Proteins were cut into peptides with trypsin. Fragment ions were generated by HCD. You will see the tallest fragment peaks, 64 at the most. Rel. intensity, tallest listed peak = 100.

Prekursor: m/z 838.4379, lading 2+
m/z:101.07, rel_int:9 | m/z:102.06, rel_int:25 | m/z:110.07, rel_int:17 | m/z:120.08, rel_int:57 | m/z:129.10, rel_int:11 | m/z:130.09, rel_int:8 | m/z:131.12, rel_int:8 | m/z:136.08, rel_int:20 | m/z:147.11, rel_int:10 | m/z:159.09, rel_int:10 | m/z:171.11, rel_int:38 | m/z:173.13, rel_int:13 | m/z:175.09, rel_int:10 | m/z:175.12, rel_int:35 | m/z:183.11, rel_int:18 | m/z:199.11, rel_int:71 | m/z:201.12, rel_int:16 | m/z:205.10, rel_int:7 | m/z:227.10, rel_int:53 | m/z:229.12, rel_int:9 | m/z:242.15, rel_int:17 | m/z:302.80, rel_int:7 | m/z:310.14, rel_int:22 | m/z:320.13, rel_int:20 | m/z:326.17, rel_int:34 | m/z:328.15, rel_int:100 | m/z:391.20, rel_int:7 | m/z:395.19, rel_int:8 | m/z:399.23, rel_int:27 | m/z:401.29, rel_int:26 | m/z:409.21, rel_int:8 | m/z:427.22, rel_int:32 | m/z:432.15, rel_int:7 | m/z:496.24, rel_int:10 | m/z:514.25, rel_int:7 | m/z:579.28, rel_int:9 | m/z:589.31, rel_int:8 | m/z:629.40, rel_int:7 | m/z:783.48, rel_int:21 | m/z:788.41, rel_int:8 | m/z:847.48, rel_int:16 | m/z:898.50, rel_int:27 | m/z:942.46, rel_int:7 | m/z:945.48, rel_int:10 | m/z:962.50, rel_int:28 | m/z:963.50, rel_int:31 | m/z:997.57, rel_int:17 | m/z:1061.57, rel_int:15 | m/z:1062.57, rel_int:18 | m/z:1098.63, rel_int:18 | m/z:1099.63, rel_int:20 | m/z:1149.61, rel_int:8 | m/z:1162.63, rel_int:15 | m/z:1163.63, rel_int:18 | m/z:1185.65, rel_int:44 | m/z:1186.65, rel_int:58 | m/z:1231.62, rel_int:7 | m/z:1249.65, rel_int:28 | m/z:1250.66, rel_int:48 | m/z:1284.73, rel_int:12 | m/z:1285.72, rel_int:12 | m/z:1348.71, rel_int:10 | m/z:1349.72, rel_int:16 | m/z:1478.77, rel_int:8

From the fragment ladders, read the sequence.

Charge 2+ and m/z 838.4379 put the neutral mass of the precursor at 1674.861 Da.

y ladder, starting at 19.018 for water plus a proton, read from the C-terminus:
y1 175.12: +156.10 = R
y3 401.29: +226.17 = maybe L/I + L/I
y5 629.40: +228.11 = maybe D + L/I, or E + V, or M + P; order not shown
y7 847.48: +218.08 = maybe A + M(+15.99), or M + S; order not shown
y8 962.50: +115.02 = D
y9 1061.57: +99.07 = V
y10 1162.63: +101.06 = T
y11 1249.65: +87.02 = S
From: last y ion; to: whole peptide (MH+); difference: 426.22 = a stretch of undetermined residues

Here is the b series, read from the N-terminus and starting from a proton (1.007):
b2 199.11: +198.10 = maybe P + T; order not shown
b3 328.15: +129.04 = E
b4 427.22: +99.07 = V
b5 514.25: +87.03 = S

What the steps support is [198.10 Da]EVSTVD[218.08 Da][228.11 Da][226.17 Da]R; they leave the rest open.

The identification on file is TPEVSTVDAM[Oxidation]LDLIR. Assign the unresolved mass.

198.10: TP, 198.100 by calculation
218.08: AM[Oxidation], 218.073 by calculation
228.11: LD, 228.111 by calculation
226.17: LI, 226.168 by calculation
The whole peptide comes to 1674.850 Da, against 1674.861 measured.

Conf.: very strong, 99%
Assigned peaks:
y1	175.12
y3	401.29
y5	629.40
y7	847.48
y8	962.50
y9	1061.57
y10	1162.63
y11	1249.65
b2	199.11
b3	328.15
b4	427.22
b5	514.25
y7-CH4SO	783.48
y8-CH4SO	898.50
y8-NH3	945.48
y9-CH4SO	997.57
y11-CH4SO	1185.65
y12-CH4SO	1284.73
b3-H2O	310.14
b4-H2O	409.21
b5-H2O	496.24
a2	171.11
a4	399.23
int PEV	326.17
imm(E)	102.06
y8 isotope	963.50
y9 isotope	1062.57
y10 isotope	1163.63
y11-CH4SO isotope	1186.65
y12-CH4SO isotope	1285.72